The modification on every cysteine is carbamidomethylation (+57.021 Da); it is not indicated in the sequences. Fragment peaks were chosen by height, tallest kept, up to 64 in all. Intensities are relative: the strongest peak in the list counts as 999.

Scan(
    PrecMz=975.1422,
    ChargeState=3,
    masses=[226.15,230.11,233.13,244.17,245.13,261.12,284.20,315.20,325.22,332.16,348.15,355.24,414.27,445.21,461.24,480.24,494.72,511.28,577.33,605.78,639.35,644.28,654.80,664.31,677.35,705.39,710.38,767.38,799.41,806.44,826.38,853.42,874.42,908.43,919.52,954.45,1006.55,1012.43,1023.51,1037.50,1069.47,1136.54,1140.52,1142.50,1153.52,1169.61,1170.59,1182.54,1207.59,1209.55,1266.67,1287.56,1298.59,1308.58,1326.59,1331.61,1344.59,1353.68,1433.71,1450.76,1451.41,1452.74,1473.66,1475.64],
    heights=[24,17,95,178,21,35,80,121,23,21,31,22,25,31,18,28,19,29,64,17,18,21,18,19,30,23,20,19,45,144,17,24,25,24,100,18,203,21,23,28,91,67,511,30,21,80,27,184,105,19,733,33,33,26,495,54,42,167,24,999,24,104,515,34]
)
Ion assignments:
| m/z | ion |
|---|---|
| 244.17 | y(2) |
| 315.20 | y(3) |
| 414.27 | y(4) |
| 577.33 | y(5) |
| 705.39 | y(6) |
| 806.44 | y(7) |
| 919.52 | y(8) |
| 1006.55 | y(9) |
| 1169.61 | y(10) |
| 1266.67 | y(11) |
| 1353.68 | y(12) |
| 677.35 | y(12)^2 |
| 1450.76 | y(13) |
| 799.41 | y(14)^2 |
| 226.15 | b(2) |
| 325.22 | b(3) |
| 511.28 | b(5) |
| 639.35 | b(6) |
| 710.38 | b(7) |
| 954.45 | b(9) |
| 1069.47 | b(10) |
| 1140.52 | b(11) |
| 1326.59 | b(12) |
| 1473.66 | b(13) |
| 1433.71 | y(13)-NH3 |
| 1308.58 | b(12)-H2O |
| 654.80 | b(12)-H2O^2 |
| 1331.61 | b(24)-H2O^2 |
| 230.11 | internal-TQ |
| 233.13 | internal-PY-CO |
| 245.13 | internal-FP |
| 261.12 | internal-PY |
| 332.16 | internal-FPS |
| 348.15 | internal-SPY |
| 445.21 | internal-PSPY |
| 461.24 | internal-PYSL |
Possible sequences:
1) KPVADQAEDDAWFPSPYSLTQYVAPK, probability 99%
Mods: none; Elemental formula: C135H195N31O42; Error: -1.0 ppm; Share of listed intensity explained: 82%; Backbone bonds with an ion: 21 of 25; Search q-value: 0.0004; Neutral mass: 2922.405 Da

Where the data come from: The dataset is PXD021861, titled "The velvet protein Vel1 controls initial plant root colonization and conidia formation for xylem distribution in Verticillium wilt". Sample: Verticillium dahliae JR2. Conditions of this sample: strain: JR2; material: mycelium; medium: potato dextrose medium; time: 72 h growth; extract: GFP-Trap affinity pull-down. Digestion: trypsin. Acquired on Q Exactive HF. The peak lists were processed by MaxQuant, which moves fragments of known charge to their 1+ m/z.